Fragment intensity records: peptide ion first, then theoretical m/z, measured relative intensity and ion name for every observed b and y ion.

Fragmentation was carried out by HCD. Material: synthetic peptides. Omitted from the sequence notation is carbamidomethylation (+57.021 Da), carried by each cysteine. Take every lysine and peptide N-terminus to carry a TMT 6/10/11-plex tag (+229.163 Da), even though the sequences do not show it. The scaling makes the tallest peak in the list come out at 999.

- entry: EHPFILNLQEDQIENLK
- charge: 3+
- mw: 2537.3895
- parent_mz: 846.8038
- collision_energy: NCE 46
248.639 <40> = b2^2+
297.166 <90> = b3^2+
359.213 <360> = b1
370.700 <360> = b4^2+
376.276 <270> = y1
427.242 <190> = b5^2+
483.784 <50> = b6^2+
489.360 <110> = y2
496.272 <999> = b2
540.806 <30> = b7^2+
593.324 <60> = b3
597.348 <10> = b8^2+
603.403 <110> = y3
732.445 <110> = y4
740.393 <200> = b4
845.529 <30> = y5
853.477 <90> = b5
966.561 <30> = b6
973.588 <10> = y6
1080.604 <40> = b7
$$$$

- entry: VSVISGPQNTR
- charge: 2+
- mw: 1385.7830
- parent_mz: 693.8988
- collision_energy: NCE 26
175.119 <190> = y1
276.167 <70> = y2
329.239 <849> = b1
390.210 <50> = y3
416.271 <300> = b2
515.339 <420> = b3
615.321 <80> = y5
628.423 <490> = b4
672.342 <350> = y6
715.455 <330> = b5
759.374 <440> = y7
772.477 <260> = b6
872.458 <410> = y8
971.527 <150> = y9
997.588 <160> = b8
1058.559 <999> = y10
1111.631 <100> = b9
1212.679 <140> = b10
$$$$

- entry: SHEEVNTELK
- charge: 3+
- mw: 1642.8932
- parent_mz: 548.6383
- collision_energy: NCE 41
227.634 <210> = b2^2+
292.156 <509> = b3^2+
317.202 <140> = b1
356.677 <999> = b4^2+
376.276 <609> = y1
406.211 <120> = b5^2+
454.261 <500> = b2
463.232 <80> = b6^2+
489.360 <500> = y2
583.304 <330> = b3
618.402 <220> = y3
712.346 <440> = b4
719.450 <180> = y4
811.415 <60> = b5
833.493 <120> = y5
925.458 <50> = b6
$$$$

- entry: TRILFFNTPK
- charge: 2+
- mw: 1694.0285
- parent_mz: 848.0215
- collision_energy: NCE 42
331.218 <170> = b1
376.276 <390> = y1
473.328 <999> = y2
487.319 <290> = b2
504.316 <40> = b6^2+
561.337 <70> = b7^2+
574.376 <140> = y3
600.403 <70> = b3
688.419 <70> = y4
713.487 <50> = b4
835.488 <70> = y5
860.556 <70> = b5
982.556 <50> = y6
1007.624 <60> = b6
1095.640 <30> = y7
1121.667 <80> = b7
1208.724 <40> = y8
1222.715 <40> = b8
$$$$

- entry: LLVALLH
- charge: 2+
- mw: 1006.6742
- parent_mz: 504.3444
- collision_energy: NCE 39
156.077 <999> = y1
269.161 <120> = y2
343.254 <140> = b1
382.245 <10> = y3
456.338 <220> = b2
555.407 <360> = b3
626.444 <829> = b4
739.528 <390> = b5
852.612 <50> = b6
$$$$

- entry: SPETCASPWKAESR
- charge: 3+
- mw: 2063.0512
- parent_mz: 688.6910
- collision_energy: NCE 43
175.119 <430> = y1
262.151 <999> = y2
317.202 <929> = b1
391.194 <60> = y3
410.248 <20> = y5^2+
414.255 <20> = b2
462.231 <150> = y4
503.288 <20> = y6^2+
543.298 <430> = b3
551.814 <140> = y7^2+
595.330 <50> = y8^2+
630.849 <40> = y9^2+
644.345 <240> = b4
710.864 <30> = y10^2+
761.388 <40> = y11^2+
801.921 <20> = b10^2+
804.376 <130> = b5
819.489 <50> = y5
825.909 <10> = y12^2+
837.440 <10> = b11^2+
874.435 <110> = y13^2+
875.413 <120> = b6
962.445 <90> = b7
1005.568 <40> = y6
1102.621 <130> = y7
1189.653 <50> = y8
1245.577 <10> = b9
1260.690 <40> = y9
1420.720 <20> = y10
1521.768 <10> = y11
$$$$

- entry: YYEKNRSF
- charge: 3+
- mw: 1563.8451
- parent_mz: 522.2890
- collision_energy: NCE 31
166.086 <599> = y1
253.118 <300> = y2
393.234 <220> = b1
409.219 <110> = y3
440.764 <519> = y5^2+
505.285 <220> = y6^2+
521.802 <999> = b4^2+
556.297 <400> = b2
578.824 <639> = b5^2+
586.817 <519> = y7^2+
685.339 <340> = b3
$$$$

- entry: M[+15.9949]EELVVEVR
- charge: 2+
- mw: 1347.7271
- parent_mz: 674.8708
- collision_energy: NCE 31
175.119 <290> = y1
274.187 <999> = y2
377.206 <40> = b1
403.230 <20> = y3
502.298 <30> = y4
506.248 <20> = b2
601.367 <40> = y5
635.291 <50> = b3
714.451 <80> = y6
748.375 <80> = b4
843.493 <90> = y7
847.443 <150> = b5
946.512 <90> = b6
972.536 <160> = y8
1075.554 <260> = b7
1174.623 <50> = b8
$$$$

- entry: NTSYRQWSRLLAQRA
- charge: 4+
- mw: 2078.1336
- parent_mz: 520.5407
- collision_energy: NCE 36
374.215 <200> = y3
426.232 <200> = b5^2+
445.252 <999> = y4
457.780 <200> = y8^2+
470.248 <400> = b9^3+
532.293 <400> = b3
545.634 <200> = y13^3+
550.820 <400> = y9^2+
558.336 <400> = y5
569.316 <400> = b12^3+
579.317 <200> = y14^3+
612.002 <400> = b13^3+
614.849 <599> = y10^2+
671.420 <400> = y6
$$$$

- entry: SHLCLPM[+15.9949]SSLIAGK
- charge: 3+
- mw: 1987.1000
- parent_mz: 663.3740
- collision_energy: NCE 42
227.634 <30> = b2^2+
284.176 <70> = b3^2+
317.202 <90> = b1
364.192 <470> = b4^2+
376.276 <210> = y1
420.734 <240> = b5^2+
433.297 <679> = y2
454.261 <490> = b2
469.260 <60> = b6^2+
504.334 <999> = y3
542.778 <70> = b7^2+
567.345 <390> = b3
586.294 <10> = b8^2+
617.418 <440> = y4
727.376 <450> = b4
730.502 <100> = y5
817.534 <70> = y6
840.460 <350> = b5
904.567 <70> = y7
$$$$